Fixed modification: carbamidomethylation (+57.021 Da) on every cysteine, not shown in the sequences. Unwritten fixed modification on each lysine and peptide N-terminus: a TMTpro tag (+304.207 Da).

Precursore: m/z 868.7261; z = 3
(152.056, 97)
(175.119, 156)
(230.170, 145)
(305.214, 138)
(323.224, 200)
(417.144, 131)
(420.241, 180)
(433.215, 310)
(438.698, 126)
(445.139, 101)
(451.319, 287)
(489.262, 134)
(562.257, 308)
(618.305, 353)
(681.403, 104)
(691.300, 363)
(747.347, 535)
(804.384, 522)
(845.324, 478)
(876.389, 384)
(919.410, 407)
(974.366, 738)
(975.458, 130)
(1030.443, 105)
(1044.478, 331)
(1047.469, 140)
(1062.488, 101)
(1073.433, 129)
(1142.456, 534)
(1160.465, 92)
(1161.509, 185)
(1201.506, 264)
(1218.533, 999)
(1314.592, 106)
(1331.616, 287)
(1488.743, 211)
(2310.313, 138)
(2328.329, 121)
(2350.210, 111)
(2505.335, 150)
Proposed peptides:
* DS[+79.9663]EEEVSLLGNQDIEEGNSR (confident)
PTMs: phosphorylation on S2 | Theoretical neutral mass: 2603.1561 Da | Matched intensity: 78% | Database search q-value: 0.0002 | Source protein: V-type proton ATPase 116 kDa subunit a 2 (Atp6v0a2, P15920) | Protein positions: 694-713 | Order taken from the database: S2-E4, G17-S19
Annotation: [(175.119, "y1"), (305.214, "whole tag"), (420.241, "b1"), (433.215, "y4"), (489.262, "b2-H3PO4"), (562.257, "y5"), (618.305, "b3-H3PO4"), (691.300, "y6"), (747.347, "b4-H3PO4"), (804.384, "y7"), (845.324, "b4"), (876.389, "b5-H3PO4"), (919.410, "y8"), (974.366, "b5"), (975.458, "b6-H3PO4"), (1030.443, "y9-NH3"), (1047.469, "y9"), (1062.488, "b7-H3PO4"), (1073.433, "b6"), (1142.456, "b7-H2O"), (1160.465, "b7"), (1161.509, "y10"), (1201.506, "y11-NH3"), (1218.533, "y11"), (1314.592, "y12-NH3"), (1331.616, "y12")]

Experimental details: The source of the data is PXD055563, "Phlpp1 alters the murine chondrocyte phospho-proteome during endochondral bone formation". The sample analysed here came from Mus musculus. Protease: trypsin. Instrument used: Orbitrap Fusion Lumos.